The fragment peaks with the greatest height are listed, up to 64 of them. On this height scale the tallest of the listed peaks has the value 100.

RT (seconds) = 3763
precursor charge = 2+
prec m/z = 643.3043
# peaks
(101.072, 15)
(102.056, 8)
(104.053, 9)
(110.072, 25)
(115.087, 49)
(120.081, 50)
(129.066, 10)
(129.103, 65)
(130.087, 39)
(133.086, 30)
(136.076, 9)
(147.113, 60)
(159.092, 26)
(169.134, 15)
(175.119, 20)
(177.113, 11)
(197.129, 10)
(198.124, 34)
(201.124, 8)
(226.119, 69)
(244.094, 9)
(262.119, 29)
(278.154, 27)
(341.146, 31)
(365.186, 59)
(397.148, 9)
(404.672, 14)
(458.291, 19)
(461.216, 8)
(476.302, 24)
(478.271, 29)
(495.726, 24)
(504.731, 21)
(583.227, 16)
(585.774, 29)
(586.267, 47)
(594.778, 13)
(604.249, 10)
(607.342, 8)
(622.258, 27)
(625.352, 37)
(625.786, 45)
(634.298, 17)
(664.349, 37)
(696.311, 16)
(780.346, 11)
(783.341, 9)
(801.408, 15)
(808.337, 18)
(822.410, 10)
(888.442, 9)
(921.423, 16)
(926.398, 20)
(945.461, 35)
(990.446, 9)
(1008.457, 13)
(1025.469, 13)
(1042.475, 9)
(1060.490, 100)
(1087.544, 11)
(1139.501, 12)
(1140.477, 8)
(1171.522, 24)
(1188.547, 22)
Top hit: PQDGSHWLSMK (99%)
Elemental formula: C56H84N16O17S
Precursor mass error: +1.5 ppm
Bond coverage: 10 of 10
Precursor neutral mass: 1284.594 Da
Order not fixed by the main ion series: none
Peak labels: 101.072 [Imm-Q], 104.053 [Imm-M], 110.072 [Imm-H], 129.103 [y1-H2O], 130.087 [y1-NH3], 147.113 [y1], 159.092 [Imm-W], 198.124 [a2], 201.124 [int. LS], 226.119 [b2], 244.094 [int. QD], 278.154 [y2], 341.146 [b3], 365.186 [y3], 397.148 [int. DGSH], 404.672 [b7^2+], 461.216 [b8^2+], 478.271 [y4], 495.726 [b9-H2O^2+], 504.731 [b9^2+], 585.774 [y10-H2O^2+], 586.267 [y10-NH3^2+], 594.778 [y10^2+], 604.249 [b6-H2O], 622.258 [b6], 634.298 [parent-H2O^2+], 664.349 [y5], 780.346 [a7], 801.408 [y6], 808.337 [b7], 888.442 [y7], 921.423 [b8], 945.461 [y8], 990.446 [b9-H2O], 1008.457 [b9], 1042.475 [y9-H2O], 1060.490 [y9], 1139.501 [b10], 1171.522 [y10-NH3], 1188.547 [y10]

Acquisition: The sample analysed here came from Homo sapiens. Recorded for this sample: material: kidney tissue; method: LC-MS/MS, Q Exactive HF. The fragmentation method was HCD.